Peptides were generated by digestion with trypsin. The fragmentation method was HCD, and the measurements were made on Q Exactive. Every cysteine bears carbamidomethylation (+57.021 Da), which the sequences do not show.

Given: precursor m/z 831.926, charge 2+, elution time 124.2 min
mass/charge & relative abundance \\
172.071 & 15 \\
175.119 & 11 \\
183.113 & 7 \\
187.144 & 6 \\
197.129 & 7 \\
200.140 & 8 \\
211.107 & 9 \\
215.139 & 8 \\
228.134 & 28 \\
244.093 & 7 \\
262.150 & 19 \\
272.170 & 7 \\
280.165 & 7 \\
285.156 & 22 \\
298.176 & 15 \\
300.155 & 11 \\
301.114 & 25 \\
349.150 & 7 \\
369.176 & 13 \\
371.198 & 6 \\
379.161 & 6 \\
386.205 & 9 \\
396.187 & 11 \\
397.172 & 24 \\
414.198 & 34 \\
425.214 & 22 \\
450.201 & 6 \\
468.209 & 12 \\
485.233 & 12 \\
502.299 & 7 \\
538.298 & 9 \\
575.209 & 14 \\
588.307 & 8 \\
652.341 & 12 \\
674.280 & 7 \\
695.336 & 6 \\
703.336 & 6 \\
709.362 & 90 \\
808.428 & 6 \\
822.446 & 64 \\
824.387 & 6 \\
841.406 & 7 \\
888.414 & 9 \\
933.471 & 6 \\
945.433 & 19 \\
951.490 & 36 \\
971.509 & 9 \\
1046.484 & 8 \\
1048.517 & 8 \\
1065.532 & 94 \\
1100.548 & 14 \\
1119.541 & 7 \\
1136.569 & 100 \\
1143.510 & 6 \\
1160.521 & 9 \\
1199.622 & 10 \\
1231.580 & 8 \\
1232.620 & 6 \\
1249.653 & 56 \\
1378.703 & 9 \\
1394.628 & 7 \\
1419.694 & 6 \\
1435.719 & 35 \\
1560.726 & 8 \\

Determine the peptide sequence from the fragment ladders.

The 2+ precursor ion, m/z 831.926, has neutral mass 1661.837 Da.

y series | from C-terminus | start H2O + H+ (19.018):
y1 175.119: +156.101 = R
y2 262.150: +87.031 = S
y3 425.214: +163.064 = Y
y4 538.298: +113.084 = L/I
y5 652.341: +114.043 = N
y6 709.362: +57.021 = G
y7 822.446: +113.084 = L/I
y8 951.490: +129.044 = E
y9 1065.532: +114.042 = N
y10 1136.569: +71.037 = A
y11 1249.653: +113.084 = L/I
y12 1378.703: +129.050 = E
y13 1435.719: +57.016 = G
From the last y ion to the intact peptide (MH+): 227.13 = a gap that could be A + R, or L/I + N, or Q + V

The b ions, taken from the N-terminus, build up from a proton (1.007):
b2 228.134: +227.127 = a gap that could be A + R, or L/I + N, or Q + V
b3 285.156: +57.022 = G
b4 414.198: +129.042 = E
b? 841.406: +427.208 = an open gap

These singly charged ions give only part of the sequence: (227.127 Da)GELANELGNLYSR. Leu and Ile weigh the same, so both are written L.

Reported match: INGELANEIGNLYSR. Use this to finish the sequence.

IN weighs 227.127, for the gap of 227.127.
Calculated mass 1661.837 Da; observed 1661.837 Da.

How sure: almost certain, 99%
Annotated peaks: 1136.57 (y10), 1065.53 (y9), 709.36 (y6), 822.45 (y7), 1249.65 (y11), 951.49 (y8), 1435.72 (y13), 414.20 (b4), 228.13 (b2), 301.11 (int(NGE)), 397.17 (b4-NH3), 425.21 (y3), 285.16 (b3), 262.15 (y2), 172.07 (int(NG)), 652.34 (y5), 175.12 (y1), 300.16 (int(GEL)), 396.19 (b4-H2O), 211.11 (b2-NH3), 386.21 (a4), 1378.70 (y12), 538.30 (y4), 200.14 (a2), 1119.54 (y10-NH3), 244.09 (int(NE)), 841.41 (b8), 1232.62 (y11-NH3), 695.34 (b7-NH3), 933.47 (y8-H2O)